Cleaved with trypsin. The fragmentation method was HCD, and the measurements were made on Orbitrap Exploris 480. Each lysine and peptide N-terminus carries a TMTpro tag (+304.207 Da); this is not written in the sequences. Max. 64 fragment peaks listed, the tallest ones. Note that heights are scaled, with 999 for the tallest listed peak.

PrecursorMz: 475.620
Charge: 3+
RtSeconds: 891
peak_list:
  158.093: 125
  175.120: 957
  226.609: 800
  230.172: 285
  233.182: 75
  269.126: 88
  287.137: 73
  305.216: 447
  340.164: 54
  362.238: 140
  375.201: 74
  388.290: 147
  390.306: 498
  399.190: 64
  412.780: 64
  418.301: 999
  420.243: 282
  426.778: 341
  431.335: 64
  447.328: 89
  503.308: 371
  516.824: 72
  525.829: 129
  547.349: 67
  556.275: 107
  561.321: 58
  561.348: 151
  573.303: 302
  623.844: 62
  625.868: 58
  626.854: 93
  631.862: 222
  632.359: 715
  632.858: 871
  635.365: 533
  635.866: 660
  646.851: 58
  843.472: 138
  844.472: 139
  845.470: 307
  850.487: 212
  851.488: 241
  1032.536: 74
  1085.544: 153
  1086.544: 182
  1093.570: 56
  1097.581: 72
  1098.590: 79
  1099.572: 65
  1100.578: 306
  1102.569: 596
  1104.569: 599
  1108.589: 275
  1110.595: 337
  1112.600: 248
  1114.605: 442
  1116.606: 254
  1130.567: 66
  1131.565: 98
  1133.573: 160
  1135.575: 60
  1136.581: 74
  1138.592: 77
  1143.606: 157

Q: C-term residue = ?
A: Arginine, R.

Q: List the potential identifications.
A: DKPTAER
How sure: very strong, 98%
Alternatives: none

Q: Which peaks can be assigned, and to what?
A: {"158.09": "y1-NH3", "175.12": "y1", "287.14": "y2-NH3", "305.22": "intact tag", "375.20": "y3", "420.24": "b1", "426.78": "b2++", "503.31": "y6++", "516.82": "b4-H2O++", "525.83": "b4++", "556.28": "y5-NH3", "561.35": "b5++", "573.30": "y5", "625.87": "b6++"}

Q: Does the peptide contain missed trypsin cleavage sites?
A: Missed cleavages: none.

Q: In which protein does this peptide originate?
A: Cytohesin-3 (Cyth3, O08967), residues 211 to 217.

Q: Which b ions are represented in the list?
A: b1, b2, b4, b5 and b6.